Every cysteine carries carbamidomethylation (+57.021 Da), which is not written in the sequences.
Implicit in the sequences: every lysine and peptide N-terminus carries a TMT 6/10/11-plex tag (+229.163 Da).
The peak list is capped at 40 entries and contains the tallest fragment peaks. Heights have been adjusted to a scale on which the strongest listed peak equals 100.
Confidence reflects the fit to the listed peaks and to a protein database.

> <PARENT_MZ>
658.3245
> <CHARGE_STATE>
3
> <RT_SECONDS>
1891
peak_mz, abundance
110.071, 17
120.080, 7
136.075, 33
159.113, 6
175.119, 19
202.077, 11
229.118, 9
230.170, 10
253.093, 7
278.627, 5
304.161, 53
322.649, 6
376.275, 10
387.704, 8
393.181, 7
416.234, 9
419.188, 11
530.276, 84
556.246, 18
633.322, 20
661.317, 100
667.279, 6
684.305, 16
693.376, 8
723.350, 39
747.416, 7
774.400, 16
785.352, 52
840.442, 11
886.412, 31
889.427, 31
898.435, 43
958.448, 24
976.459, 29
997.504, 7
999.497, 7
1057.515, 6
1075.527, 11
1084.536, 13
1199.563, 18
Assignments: y1 +R at 175.119 | y2 +E at 304.161 | y3 +D at 419.188 | y4 +H at 556.246 | y4^2 at 278.627 | y5 +Q at 684.305 | y6 +T at 785.352 | y6^2 at 393.181 | y7 +I at 898.435 | y8 +V at 997.504 | y9 +S at 1084.536 | y10 +D at 1199.563 | b2 +DA at 416.234 | b3 +N at 530.276 | b4 +M at 661.317 | b5 +I at 774.400 | b6 +D at 889.427 | b7 +S at 976.459 | b8 +V at 1075.527 | y5-17 at 667.279 | b7-18 at 958.448 | b8-18 at 1057.515 | a4 at 633.322 | internal ID at 229.118 | internal HD at 253.093 | immonium H at 110.071 | intact tag at 230.170
Best hit: DANMIDSVITQHDER (confidence 0.99)
Modified residues: only the fixed ones
Formula: C78[13C]4H134N23[15N]O30S
Monoisotopic mass: 1971.9523 Da
Mass error: -0.3 ppm
Precursor neutral mass: 1971.952 Da
Order not shown by the fragments: D1-A2

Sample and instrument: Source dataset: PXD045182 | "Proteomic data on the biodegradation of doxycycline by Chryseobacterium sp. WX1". The sample is from Chryseobacterium sp. P567. The peptides result from digestion with trypsin. Tandem mass spectra were obtained on Orbitrap Exploris 480 by means of HCD fragmentation.